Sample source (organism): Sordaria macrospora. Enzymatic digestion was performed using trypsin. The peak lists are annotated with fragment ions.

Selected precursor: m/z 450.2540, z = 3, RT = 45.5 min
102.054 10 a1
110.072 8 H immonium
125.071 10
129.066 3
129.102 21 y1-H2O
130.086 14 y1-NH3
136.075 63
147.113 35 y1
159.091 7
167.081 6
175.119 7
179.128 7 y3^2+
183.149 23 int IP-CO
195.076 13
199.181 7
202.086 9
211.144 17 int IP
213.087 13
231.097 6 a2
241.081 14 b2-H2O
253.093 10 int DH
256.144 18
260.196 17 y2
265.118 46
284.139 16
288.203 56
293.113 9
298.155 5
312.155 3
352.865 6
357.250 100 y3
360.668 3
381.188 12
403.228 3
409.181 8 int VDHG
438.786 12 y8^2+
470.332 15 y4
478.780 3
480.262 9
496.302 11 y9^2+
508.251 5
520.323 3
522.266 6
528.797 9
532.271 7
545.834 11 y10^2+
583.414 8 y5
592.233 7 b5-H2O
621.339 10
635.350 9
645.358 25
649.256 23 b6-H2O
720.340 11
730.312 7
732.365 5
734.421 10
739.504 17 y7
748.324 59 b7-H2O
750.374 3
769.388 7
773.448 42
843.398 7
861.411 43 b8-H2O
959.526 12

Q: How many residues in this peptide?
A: Length: 12 residues.

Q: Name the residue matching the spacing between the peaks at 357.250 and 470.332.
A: Delta = 113.082; match: leucine or isoleucine (L/I) (residue mass 113.084).

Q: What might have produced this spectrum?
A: EEVDHGVLIPLK - high, 99%
Probably co-isolated: YEPWKIEDIR [z=3] - y1 at 175.12, y2 at 288.20, b2 at 293.11, y3 at 403.23, y4 at 532.27, y5 at 645.36, y6 at 773.45, y7 at 959.53